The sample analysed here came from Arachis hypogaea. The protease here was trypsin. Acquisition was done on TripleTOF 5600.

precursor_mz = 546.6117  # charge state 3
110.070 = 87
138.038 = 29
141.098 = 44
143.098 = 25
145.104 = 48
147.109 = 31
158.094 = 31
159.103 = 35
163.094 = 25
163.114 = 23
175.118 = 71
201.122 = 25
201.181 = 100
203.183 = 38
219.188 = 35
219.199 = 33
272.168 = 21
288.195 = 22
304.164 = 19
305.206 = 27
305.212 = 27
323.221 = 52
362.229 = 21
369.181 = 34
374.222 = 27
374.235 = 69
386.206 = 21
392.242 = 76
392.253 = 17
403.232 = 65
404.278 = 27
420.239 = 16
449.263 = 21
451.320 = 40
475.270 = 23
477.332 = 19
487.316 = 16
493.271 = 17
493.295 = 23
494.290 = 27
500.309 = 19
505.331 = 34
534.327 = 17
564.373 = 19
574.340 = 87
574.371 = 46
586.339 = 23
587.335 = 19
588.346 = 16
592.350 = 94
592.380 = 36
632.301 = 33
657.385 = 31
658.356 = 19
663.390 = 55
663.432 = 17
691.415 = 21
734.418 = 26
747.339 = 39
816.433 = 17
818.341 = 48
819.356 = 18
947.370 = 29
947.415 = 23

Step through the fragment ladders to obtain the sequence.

In neutral form, the 3+ precursor at m/z 546.6117 has a mass of 1636.813 Da.

y series (read from the C-terminus; start 19.018, water plus a proton):
y1 175.118: +156.100 = R
y2 304.164: +129.046 = E
y3 403.232: +99.068 = V
y5 632.301: +229.069 = a mass that would fit D + N
y6 747.339: +115.038 = D
y8 947.415: +200.076 = a mass that would fit A + E
Whole peptide (MH+) minus the last y ion: 690.41 = a gap (residues unknown)

b ions: N-terminus first, starting mass one proton (1.007):
b1 392.242: +391.235 = S with the terminal +304.21
b2 505.331: +113.089 = L/I
b3 592.350: +87.019 = S

Joining the ladders at b 592.350 and y 947.415: 99.06 = V

What the steps support is (itraq8)-SLSV[200.076]D[229.069]VER; they leave the rest open. Each L may be isoleucine.

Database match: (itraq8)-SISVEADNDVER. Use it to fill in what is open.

EA weighs 200.080, for the gap of 200.076.
ND weighs 229.070, for the gap of 229.069.
Whole peptide: calculated 1636.821 Da, measured 1636.813.

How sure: 99%
Fragment assignments:
m/z 158.094: y1-NH3
m/z 175.118: y1
m/z 304.164: y2
m/z 305.212: whole tag
m/z 386.206: y3-NH3
m/z 392.242: b1
m/z 403.232: y3
m/z 477.332: a2
m/z 487.316: b2-H2O
m/z 505.331: b2
m/z 564.373: a3
m/z 574.340: b3-H2O
m/z 592.350: b3
m/z 632.301: y5
m/z 747.339: y6
m/z 947.415: y8